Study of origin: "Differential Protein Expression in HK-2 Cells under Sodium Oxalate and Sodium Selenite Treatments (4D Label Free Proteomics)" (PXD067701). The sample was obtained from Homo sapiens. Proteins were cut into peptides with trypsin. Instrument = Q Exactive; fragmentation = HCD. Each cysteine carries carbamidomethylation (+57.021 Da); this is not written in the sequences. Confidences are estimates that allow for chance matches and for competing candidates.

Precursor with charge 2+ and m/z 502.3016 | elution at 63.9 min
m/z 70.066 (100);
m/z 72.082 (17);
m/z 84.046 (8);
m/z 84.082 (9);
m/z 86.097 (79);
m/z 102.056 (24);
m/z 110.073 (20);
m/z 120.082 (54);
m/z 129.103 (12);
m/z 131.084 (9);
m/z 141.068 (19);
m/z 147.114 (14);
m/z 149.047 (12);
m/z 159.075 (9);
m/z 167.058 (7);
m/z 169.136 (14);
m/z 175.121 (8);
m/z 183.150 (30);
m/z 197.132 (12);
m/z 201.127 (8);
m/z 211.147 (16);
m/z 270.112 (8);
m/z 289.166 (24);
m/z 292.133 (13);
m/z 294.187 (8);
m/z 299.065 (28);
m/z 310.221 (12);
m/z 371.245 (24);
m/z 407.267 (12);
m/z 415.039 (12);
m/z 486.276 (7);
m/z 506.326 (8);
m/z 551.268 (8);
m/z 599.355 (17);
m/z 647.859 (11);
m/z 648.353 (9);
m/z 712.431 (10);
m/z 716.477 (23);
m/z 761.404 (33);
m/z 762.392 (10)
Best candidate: GTEPLVLFK
Est. probability: 0.99
Mods: none
Molecular formula: C48H78N10O13
Calculated monoisotopic mass: 1002.5750 Da
Precursor mass error: +13.6 ppm
Backbone bonds with an ion: 6 of 8
Protein match: Nucleolar protein 11 (NOL11, Q9H8H0)
Location: 117-125
Organism: Homo sapiens
Termini: one end was not made by the enzyme
Residues the ladder does not order: G1-T2, P4-L5
Matched peaks: y1 147.114; y2 294.187; y3 407.267; y4 506.326; y6 716.477; b2 159.075; y1-18 129.103; b2-18 141.068; b3-18 270.112; a2 131.084; internal PL-28 183.150; internal PL 211.147; immonium P 70.066; immonium V 72.082; immonium E-18 84.046; immonium K-17 84.082; immonium L/I 86.097; immonium E 102.056; immonium F 120.082